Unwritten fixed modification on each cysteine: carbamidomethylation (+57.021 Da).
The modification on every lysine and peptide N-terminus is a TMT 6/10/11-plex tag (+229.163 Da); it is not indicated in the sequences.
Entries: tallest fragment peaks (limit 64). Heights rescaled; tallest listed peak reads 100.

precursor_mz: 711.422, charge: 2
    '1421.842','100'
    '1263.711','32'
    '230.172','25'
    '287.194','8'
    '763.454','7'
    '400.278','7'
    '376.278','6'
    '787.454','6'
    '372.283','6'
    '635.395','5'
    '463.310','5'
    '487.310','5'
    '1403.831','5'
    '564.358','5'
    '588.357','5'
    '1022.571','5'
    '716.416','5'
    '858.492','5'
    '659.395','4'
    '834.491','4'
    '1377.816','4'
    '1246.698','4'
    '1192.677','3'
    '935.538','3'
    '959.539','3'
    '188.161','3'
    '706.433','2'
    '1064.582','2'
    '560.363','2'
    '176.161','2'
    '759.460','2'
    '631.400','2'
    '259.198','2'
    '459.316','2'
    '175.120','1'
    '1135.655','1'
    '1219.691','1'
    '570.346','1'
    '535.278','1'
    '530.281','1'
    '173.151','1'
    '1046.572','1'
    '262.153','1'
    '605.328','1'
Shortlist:
  GLSTAGAATSK (firm, 99%)
Modified residues: only the fixed ones | Monoisotopic mass: 1420.8291 Da | Intensity explained: 79% | Protein: Late embryogenesis abundant protein (H16_A0152, Q0KFB7) | Position in protein: 69-79 | Organism: Cupriavidus necator | Order taken from the database: none
Annotated peaks:
tag ion 230.172
a1 259.198
b1 287.194
a2 372.283
y1 376.278
b2 400.278
a3 459.316
y2 463.310
b3 487.310
a4 560.363
y3 564.358
b4-H2O 570.346
b4 588.357
a5 631.400
y4 635.395
b5 659.395
y5 706.433
b6 716.416
a7 759.460
y6 763.454
b7 787.454
y7 834.491
b8 858.492
y8 935.538
b9 959.539
y9 1022.571
b10 1046.572
y10 1135.655
precursor 1421.842

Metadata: Sample: Cupriavidus necator H16. The sample: strain: H16; material: cells. Peptides were produced with trypsin as the protease. Instrument = Q Exactive. Multiply charged fragments may be listed at their singly charged m/z, since the data were charge-deconvoluted.